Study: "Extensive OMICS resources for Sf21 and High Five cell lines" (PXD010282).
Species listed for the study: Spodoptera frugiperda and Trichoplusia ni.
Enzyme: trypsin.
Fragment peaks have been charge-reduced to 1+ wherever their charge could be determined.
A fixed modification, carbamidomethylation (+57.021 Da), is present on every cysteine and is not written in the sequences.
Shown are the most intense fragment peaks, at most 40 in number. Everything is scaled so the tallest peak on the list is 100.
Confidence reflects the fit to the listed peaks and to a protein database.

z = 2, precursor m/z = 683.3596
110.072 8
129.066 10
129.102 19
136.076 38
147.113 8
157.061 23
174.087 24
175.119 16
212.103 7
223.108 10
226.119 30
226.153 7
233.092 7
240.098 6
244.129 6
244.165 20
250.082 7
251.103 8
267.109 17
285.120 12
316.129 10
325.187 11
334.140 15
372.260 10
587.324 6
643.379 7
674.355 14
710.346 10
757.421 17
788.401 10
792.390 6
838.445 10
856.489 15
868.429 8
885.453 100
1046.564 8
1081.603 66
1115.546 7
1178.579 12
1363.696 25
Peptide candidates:
  (+27.99)-QQPQVNGVDKPK, probability 85%
Theoretical neutral mass: 1364.7048 Da
Precursor error: -0.1 ppm
Matched intensity: 39%
Backbone bonds with an ion: 8 of 11
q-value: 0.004
Fragment assignments:
- a1, 129.066
- y1-18, 129.102
- y1, 147.113
- b1, 157.061
- y2-18, 226.153
- y2, 244.165
- b2-18, 267.109
- b2, 285.120
- internal PQV, 325.187
- y3, 372.260
- y6, 643.379
- parent-18^2+, 674.355
- y7, 757.421
- y8, 856.489
- y10, 1081.603